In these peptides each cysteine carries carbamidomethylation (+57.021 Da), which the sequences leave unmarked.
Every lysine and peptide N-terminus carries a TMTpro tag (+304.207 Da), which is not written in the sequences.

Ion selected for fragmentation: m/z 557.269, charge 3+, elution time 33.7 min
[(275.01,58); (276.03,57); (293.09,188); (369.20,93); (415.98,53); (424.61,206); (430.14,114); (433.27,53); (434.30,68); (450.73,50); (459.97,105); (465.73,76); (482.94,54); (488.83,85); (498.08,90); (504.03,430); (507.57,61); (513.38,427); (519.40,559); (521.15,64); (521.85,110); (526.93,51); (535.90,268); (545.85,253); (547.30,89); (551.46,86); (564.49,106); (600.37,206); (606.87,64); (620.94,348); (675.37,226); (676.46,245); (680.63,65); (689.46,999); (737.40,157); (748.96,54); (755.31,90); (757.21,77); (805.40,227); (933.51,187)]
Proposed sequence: ELEEQHGIHCN [99%]
PTMs: only the fixed ones | Chemical formula: C63[13C]7H109N19[15N]2O24S | Theoretical neutral mass: 1668.7851 Da | Explained intensity: 71% | Bond coverage: 10 of 10 | Species: Mus musculus | Neutral mass: 1668.785 Da
Peak annotations: 293.09 is y(2), 430.14 is y(3), 600.37 is y(5), 737.40 is y(6), 369.20 is y(6)^2+, 433.27 is y(7)^2+, 498.08 is y(8)^2+, 434.30 is b(1), 547.30 is b(2), 676.46 is b(3), 805.40 is b(4), 933.51 is b(5), 535.90 is b(6)^2+, 564.49 is b(7)^2+, 620.94 is b(8)^2+, 689.46 is b(9)^2+, 459.97 is b(9)^3+, 513.38 is b(10)^3+, 275.01 is y(2)-18, 488.83 is y(8)-18^2+, 526.93 is b(6)-18^2+, 519.40 is a(2), 551.46 is precursor-18^3+

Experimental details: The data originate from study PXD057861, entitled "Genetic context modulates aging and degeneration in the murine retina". The sample was prepared from Mus musculus. The sample: material: retina; mixed conditions: nine mouse strains at 4, 12 and 18 months, both sexes, plus pooled carrier channel. The sample was digested using trypsin. Spectra from Orbitrap Eclipse, fragmentation method CID. Fragment m/z values are accurate only to about 0.5.